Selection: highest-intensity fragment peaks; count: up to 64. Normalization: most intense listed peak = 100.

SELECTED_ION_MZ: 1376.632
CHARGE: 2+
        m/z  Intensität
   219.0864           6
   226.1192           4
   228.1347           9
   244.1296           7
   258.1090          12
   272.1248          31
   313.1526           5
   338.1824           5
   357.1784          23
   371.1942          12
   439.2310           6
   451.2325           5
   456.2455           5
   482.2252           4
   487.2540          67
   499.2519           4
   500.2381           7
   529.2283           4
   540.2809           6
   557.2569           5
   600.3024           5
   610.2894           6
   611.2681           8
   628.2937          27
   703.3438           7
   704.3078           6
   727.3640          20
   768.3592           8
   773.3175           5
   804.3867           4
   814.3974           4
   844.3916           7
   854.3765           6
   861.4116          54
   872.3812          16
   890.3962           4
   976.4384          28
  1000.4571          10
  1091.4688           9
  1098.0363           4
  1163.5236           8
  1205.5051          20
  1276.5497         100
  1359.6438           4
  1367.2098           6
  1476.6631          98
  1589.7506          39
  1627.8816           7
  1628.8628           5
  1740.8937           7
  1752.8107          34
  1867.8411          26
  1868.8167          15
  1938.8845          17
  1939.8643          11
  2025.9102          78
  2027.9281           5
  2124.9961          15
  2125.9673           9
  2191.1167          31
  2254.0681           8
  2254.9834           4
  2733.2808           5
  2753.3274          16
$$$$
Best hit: DGVVQEVSADYITVANDDGTYTTYR
Conf.: very high
Modified residues: none
Share of listed intensity explained: 73%
Bonds covered: 20 of 24
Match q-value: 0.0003
Protein: DNA-directed RNA polymerase subunit beta (rpoB, A0ABY3Z409)
Taxon: Streptomyces rimosus
Measured neutral mass: 2751.249 Da
Ion assignments:
m/z 228.1347: internal VQ
m/z 244.1296: a3
m/z 258.1090: internal QE
m/z 272.1248: b3
m/z 338.1824: y2
m/z 357.1784: internal VQE
m/z 371.1942: b4
m/z 439.2310: y3
m/z 456.2455: internal VVQE
m/z 482.2252: b5-NH3
m/z 499.2519: b5
m/z 529.2283: internal YTTY
m/z 540.2809: y4
m/z 600.3024: a6
m/z 610.2894: b6-H2O
m/z 611.2681: b6-NH3
m/z 628.2937: b6
m/z 703.3438: y5
m/z 727.3640: b7
m/z 804.3867: y6
m/z 814.3974: b8
m/z 844.3916: y7-NH3
m/z 861.4116: y7
m/z 976.4384: y8
m/z 1000.4571: b10
m/z 1091.4688: y9
m/z 1163.5236: b11
m/z 1205.5051: y10
m/z 1276.5497: y11
m/z 1359.6438: b13-H2O
m/z 1476.6631: y13
m/z 1589.7506: y14
m/z 1752.8107: y15
m/z 1867.8411: y16
m/z 1938.8845: y17
m/z 2025.9102: y18
m/z 2124.9961: y19

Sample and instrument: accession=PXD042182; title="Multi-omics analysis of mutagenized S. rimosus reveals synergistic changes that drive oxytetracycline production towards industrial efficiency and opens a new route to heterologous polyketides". Sample species: Streptomyces rimosus subsp. rimosus. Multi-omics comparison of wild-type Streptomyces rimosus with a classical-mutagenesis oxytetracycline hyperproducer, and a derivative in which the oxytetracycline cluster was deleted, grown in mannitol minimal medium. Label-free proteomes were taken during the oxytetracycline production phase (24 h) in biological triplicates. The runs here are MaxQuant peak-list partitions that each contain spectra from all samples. Recorded for this sample: material: cells. Peptides were produced with trypsin as the protease. The experiment used Q Exactive HF as its mass spectrometer. The peak lists were processed by MaxQuant, which moves fragments of known charge to their 1+ m/z.